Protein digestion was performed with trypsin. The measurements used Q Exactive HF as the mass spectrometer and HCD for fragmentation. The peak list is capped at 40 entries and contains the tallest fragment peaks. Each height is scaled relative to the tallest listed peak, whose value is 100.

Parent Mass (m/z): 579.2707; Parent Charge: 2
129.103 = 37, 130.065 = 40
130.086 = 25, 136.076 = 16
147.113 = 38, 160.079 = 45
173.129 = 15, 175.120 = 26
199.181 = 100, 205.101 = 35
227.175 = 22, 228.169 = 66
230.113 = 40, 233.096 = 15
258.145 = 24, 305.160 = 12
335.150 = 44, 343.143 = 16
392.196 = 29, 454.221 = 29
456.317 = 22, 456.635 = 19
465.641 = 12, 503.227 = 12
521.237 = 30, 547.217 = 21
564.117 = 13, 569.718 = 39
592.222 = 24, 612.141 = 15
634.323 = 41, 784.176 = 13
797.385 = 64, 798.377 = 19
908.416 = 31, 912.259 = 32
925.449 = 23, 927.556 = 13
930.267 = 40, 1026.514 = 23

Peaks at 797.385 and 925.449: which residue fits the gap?
Gap: 128.064 | Match: glutamine (Q) | Residue mass: 128.059

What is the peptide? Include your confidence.
MTQYLENMK [99%]

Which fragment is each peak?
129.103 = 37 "y1-18", 130.065 = 40 "n/a"
130.086 = 25 "y1-17", 136.076 = 16 "Imm-Y"
147.113 = 38 "y1", 160.079 = 45 "n/a"
173.129 = 15 "n/a", 175.120 = 26 "n/a"
199.181 = 100 "n/a", 205.101 = 35 "a2"
227.175 = 22 "n/a", 228.169 = 66 "n/a"
230.113 = 40 "n/a", 233.096 = 15 "b2"
258.145 = 24 "n/a", 305.160 = 12 "n/a"
335.150 = 44 "n/a", 343.143 = 16 "b3-18"
392.196 = 29 "y3", 454.221 = 29 "y7-18^2"
456.317 = 22 "n/a", 456.635 = 19 "n/a"
465.641 = 12 "n/a", 503.227 = 12 "y4-18"
521.237 = 30 "y4", 547.217 = 21 "n/a"
564.117 = 13 "n/a", 569.718 = 39 "n/a"
592.222 = 24 "n/a", 612.141 = 15 "n/a"
634.323 = 41 "y5", 784.176 = 13 "n/a"
797.385 = 64 "y6", 798.377 = 19 "n/a"
908.416 = 31 "y7-17", 912.259 = 32 "n/a"
925.449 = 23 "y7", 927.556 = 13 "n/a"
930.267 = 40 "n/a", 1026.514 = 23 "n/a"

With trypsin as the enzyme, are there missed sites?
No missed cleavages.

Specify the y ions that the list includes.
y1, y3, y4, y5, y6 and y7.

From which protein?
NADH-cytochrome b5 reductase (CYB5R2, F7DV24), residues 138 to 146.

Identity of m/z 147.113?
The m/z 147.113 peak is y1, meaning the last residue (K), charge 1+.